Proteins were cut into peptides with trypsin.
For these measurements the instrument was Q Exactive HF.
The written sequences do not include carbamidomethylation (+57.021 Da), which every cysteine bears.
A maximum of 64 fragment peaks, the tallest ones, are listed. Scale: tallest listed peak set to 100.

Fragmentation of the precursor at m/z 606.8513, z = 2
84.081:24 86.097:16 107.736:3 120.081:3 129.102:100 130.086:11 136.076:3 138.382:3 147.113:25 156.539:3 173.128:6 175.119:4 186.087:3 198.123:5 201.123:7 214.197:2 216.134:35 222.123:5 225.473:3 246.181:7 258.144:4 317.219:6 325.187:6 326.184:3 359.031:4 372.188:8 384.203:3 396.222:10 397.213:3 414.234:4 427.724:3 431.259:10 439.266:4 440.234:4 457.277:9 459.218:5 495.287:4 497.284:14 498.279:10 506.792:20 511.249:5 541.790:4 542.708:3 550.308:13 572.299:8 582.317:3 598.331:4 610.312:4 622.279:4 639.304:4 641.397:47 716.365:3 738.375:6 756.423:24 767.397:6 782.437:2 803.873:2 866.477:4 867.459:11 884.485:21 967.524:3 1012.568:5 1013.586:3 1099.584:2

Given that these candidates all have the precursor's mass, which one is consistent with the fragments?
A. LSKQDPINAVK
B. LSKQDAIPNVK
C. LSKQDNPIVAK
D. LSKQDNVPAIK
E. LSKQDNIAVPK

Candidate A.

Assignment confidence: very strong
Ions assigned: 129.102 -> y1-H2O, 641.397 -> y6, 216.134 -> internal SK, 147.113 -> y1, 756.423 -> y7, 84.081 -> Imm-K-NH3, 884.485 -> y8, 506.792 -> y9^2, 86.097 -> Imm-L/I, 550.308 -> y10^2, 130.086 -> y1-NH3, 867.459 -> y8-NH3, 498.279 -> y9-NH3^2, 431.259 -> y4, 396.222 -> internal PINA, 457.277 -> b4, 572.299 -> b5, 372.188 -> internal KQD, 246.181 -> y2, 201.123 -> b2, 317.219 -> y3, 173.128 -> a2, 325.187 -> internal PIN, 198.123 -> internal SK-H2O, 459.218 -> internal SKQD, 1012.568 -> y9, 866.477 -> y8-H2O, 414.234 -> y4-NH3, 440.234 -> b8-NH3^2, 439.266 -> b4-H2O, 541.790 -> y10-NH3^2, 598.331 -> parent-NH3^2, 967.524 -> b9, 186.087 -> internal NA, 782.437 -> b7